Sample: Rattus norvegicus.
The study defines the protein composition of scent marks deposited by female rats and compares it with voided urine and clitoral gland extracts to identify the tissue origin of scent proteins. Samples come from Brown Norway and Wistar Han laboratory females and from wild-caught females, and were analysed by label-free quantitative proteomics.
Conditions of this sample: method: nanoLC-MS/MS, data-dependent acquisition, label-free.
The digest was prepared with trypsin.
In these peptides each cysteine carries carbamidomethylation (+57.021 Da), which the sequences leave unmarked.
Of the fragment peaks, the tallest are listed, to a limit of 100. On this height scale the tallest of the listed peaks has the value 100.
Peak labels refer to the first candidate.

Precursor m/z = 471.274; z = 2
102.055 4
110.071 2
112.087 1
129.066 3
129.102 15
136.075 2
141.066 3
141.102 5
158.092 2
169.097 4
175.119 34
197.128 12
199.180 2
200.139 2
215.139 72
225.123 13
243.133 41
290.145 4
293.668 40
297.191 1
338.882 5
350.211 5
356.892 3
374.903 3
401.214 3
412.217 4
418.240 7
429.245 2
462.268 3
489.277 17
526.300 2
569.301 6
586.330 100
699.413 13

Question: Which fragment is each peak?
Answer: a1 = 102.055; immonium R-NH3 = 112.087; PA-CO internal = 141.102; y1-NH3 = 158.092; PA internal = 169.097; y1 = 175.119; AK internal = 200.139; a2 = 215.139; b2-H2O = 225.123; b2 = 243.133; y2 = 290.145; y5++ = 293.668; PAK internal = 297.191; y6++ = 350.211; y3-NH3 = 401.214; PAKD internal = 412.217; y3 = 418.240; p-H2O++ = 462.268; y4 = 489.277; y5-NH3 = 569.301; y5 = 586.330; y6 = 699.413

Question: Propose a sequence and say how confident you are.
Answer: ELLPAKDR (0.99)

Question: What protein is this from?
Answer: Fibrinogen alpha chain (Fga, Q7TQ70), residues 215 to 222.

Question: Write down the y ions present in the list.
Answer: y1, y2, y3, y4, y5 and y6.

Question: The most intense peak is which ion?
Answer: Assignment for m/z 586.330: y5, i.e. the last 5 residues (PAKDR), charge 1+.

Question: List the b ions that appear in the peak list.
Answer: b2.